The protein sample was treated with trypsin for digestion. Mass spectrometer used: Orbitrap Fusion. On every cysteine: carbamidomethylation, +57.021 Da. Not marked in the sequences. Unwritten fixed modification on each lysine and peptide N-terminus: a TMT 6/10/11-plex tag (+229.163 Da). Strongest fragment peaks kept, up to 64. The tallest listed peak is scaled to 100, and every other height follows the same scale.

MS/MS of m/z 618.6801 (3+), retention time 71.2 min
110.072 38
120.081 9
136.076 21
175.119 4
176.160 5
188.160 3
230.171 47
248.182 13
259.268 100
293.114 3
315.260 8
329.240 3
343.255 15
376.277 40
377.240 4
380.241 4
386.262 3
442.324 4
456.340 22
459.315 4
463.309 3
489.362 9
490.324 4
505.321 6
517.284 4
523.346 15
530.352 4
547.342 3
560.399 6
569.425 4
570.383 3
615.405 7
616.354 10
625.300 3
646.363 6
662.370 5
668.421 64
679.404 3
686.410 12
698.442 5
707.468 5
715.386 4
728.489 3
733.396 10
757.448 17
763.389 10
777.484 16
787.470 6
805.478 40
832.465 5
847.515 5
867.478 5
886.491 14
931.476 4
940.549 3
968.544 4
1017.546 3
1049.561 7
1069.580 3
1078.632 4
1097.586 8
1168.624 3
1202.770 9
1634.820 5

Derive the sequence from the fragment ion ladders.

The precursor is at m/z 618.6801, its charge is 3+, and its neutral mass is 1853.018 Da.

Reading the y ions from the C-terminus, with water plus a proton (19.018) as the start:
y1 376.277: +357.259 = K(+229.16)
y2 523.346: +147.069 = F
y3 686.410: +163.064 = Y
y4 757.448: +71.038 = A
y5 886.491: +129.043 = E
y6 1049.561: +163.070 = Y
MH+ minus the last y ion: 804.46 = an unassigned stretch

b ladder as read from the N-terminus, with a proton (1.007) as the base:
b1 343.255: +342.248 = L/I with the terminal +229.16
b2 456.340: +113.085 = L/I
b4 668.421: +212.081 = maybe D + P; order not shown
b5 805.478: +137.057 = H
b6 968.544: +163.066 = Y
b7 1097.586: +129.042 = E
b8 1168.624: +71.038 = A
Subtracting water and the last b ion from MH+: 667.39 = an unassigned stretch

So far the sequence reads LL<gap 212.081>HYEAYFK, with masses in place of the unread parts. Leu and Ile weigh the same, so both are written L.

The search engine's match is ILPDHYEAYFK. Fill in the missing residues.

212.081 = PD (calculated 212.080)
The peptide's calculated mass is 1853.013 Da.

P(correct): 0.99
Marked peaks:
immonium H 110.072
immonium F 120.081
immonium Y 136.076
tag ion 230.171
internal-YE 293.114
a1 315.260
b1 343.255
y1 376.277
b2 456.340
y2 523.346
b4 668.421
y3 686.410
y4 757.448
a5 777.484
b5-H2O 787.470
b5 805.478
y5 886.491
a6 940.549
b6 968.544
y6 1049.561
b7 1097.586
b8 1168.624